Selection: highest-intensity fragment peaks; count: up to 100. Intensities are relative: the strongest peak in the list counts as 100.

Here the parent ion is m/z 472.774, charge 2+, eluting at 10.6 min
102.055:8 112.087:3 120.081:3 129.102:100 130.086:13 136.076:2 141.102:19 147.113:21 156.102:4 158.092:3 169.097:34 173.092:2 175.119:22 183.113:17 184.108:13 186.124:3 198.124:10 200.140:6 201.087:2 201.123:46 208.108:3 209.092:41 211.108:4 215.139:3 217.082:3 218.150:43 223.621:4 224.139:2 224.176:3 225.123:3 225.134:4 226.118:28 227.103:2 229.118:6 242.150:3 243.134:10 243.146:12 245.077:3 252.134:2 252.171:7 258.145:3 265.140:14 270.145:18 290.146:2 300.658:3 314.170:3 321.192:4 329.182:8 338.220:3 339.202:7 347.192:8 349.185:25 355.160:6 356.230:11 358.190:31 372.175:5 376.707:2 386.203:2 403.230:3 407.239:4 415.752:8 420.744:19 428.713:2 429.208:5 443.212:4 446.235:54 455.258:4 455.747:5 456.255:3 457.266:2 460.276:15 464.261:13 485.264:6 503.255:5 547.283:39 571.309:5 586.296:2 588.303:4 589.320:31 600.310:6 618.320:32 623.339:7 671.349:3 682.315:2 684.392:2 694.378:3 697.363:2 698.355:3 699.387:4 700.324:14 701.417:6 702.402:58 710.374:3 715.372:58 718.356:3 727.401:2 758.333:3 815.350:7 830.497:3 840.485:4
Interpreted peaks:
  147.113 y1
  218.150 y2
  347.192 y3
  460.276 y4
  589.320 y5
  702.402 y6
  830.497 y7
  415.752 y7²⁺
  243.146 b2
  356.230 b3
  727.401 b6
  129.102 y1-H2O
  130.086 y1-NH3
  200.140 y2-H2O
  201.123 y2-NH3
  329.182 y3-H2O
  571.309 y5-H2O
  684.392 y6-H2O
  407.239 y7-NH3²⁺
  225.134 b2-H2O
  226.118 b2-NH3
  338.220 b3-H2O
  339.202 b3-NH3
  710.374 b6-NH3
  464.261 parent-NH3²⁺
  314.170 int(LEA)
  372.175 int(Q[Deamidated]LE)
  443.212 int(Q[Deamidated]LEA)
  485.264 int(IQ[Deamidated]LE)
  102.055 E immonium
Interpretation: NKIQ[Deamidated]LEAK
ID confidence: very strong, 99%
Modified residues: deamidation on Q4
Matched intensity: 42%

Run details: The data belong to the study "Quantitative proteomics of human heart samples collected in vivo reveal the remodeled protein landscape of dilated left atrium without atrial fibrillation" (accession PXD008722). This sample is of Homo sapiens origin. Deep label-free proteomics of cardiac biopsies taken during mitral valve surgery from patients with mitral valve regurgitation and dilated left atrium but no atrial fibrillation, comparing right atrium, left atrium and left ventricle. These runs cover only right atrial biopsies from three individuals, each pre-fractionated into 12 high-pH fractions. Proteolysis: trypsin. Acquired on Q Exactive with HCD.